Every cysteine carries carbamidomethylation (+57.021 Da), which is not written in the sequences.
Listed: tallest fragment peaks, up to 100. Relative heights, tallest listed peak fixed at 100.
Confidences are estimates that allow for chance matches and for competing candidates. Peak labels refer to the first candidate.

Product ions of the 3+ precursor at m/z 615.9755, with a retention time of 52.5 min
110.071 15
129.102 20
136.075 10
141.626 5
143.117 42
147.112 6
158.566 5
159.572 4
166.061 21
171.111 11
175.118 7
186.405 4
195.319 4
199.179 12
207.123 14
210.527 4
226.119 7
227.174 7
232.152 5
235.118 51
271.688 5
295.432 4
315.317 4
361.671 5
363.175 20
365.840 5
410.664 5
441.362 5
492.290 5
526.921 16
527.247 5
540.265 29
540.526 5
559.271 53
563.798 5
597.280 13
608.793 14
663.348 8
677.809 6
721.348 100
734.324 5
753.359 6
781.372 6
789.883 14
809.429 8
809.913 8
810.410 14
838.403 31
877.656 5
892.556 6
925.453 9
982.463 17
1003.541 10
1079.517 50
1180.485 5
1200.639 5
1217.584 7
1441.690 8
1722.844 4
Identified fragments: {"immonium H": 110.071, "a2": 143.117, "b2": 171.111, "y1": 175.118, "int PH-28": 207.123, "int PQ": 226.119, "int PH": 235.118, "int HPQ": 363.175, "y4": 492.290, "y14(3+)": 526.921, "y10(2+)": 540.265, "y15(3+)": 559.271, "y11(2+)": 608.793, "y6": 663.348, "b13(2+)": 677.809, "y13(2+)": 721.348, "y14-17(2+)": 781.372, "y14(2+)": 789.883, "y7": 810.410, "y15(2+)": 838.403, "y8": 925.453, "y9": 982.463, "y10": 1079.517, "y13": 1441.690}
Interpretation: AVPHPQHPGDFGNFAVR
Estimated confidence: 0.99
Chemical formula: C84H120N26O22; Share of listed intensity explained: 70%; Backbone bonds with an ion: 11 of 16; Source protein: Extracellular superoxide dismutase [Cu-Zn] (SOD3, P08294); Neutral mass: 1844.905 Da

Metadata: The sample material stems from Homo sapiens. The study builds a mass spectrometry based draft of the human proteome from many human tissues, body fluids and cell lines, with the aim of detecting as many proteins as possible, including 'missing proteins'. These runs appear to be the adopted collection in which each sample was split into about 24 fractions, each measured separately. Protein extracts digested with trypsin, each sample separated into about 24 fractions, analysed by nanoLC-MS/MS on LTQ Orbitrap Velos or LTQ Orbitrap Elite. These are HCD spectra.